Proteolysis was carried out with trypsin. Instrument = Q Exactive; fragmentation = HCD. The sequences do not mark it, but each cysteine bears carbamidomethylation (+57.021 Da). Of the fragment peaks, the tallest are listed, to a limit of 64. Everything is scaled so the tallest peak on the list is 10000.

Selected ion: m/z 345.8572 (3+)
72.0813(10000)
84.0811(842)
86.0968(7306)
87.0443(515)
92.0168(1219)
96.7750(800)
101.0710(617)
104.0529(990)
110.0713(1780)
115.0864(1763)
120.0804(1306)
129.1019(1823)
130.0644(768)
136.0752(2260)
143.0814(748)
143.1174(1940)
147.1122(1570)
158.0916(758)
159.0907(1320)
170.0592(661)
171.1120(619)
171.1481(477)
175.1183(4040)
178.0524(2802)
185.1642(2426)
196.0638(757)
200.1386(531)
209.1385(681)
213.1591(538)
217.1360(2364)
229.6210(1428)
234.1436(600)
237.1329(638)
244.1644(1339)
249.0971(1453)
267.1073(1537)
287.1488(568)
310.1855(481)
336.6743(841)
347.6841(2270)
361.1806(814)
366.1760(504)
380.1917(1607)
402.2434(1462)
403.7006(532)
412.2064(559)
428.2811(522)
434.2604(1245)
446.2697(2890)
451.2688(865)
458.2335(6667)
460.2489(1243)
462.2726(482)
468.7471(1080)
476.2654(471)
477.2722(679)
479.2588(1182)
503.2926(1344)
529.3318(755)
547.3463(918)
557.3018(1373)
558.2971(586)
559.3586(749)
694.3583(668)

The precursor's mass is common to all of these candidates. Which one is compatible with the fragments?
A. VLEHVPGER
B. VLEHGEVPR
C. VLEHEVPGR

It is A, VLEHVPGER. Ion matches (b and y): 11 for A, 8 for B and 8 for C.

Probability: 0.99
Matched peaks: 175.1183 [y1], 361.1806 [y3], 458.2335 [y4], 229.6210 [y4 2+], 557.3018 [y5], 694.3583 [y6], 347.6841 [y6 2+], 412.2064 [y7 2+], 468.7471 [y8 2+], 213.1591 [b2], 479.2588 [b4], 158.0916 [y1-NH3], 185.1642 [a2], 209.1385 [internal HV-CO], 237.1329 [internal HV], 249.0971 [internal EH-H2O], 267.1073 [internal EH], 366.1760 [internal EHV], 380.1917 [internal LEH], 72.0813 [immonium V], 86.0968 [immonium L/I], 110.0713 [immonium H]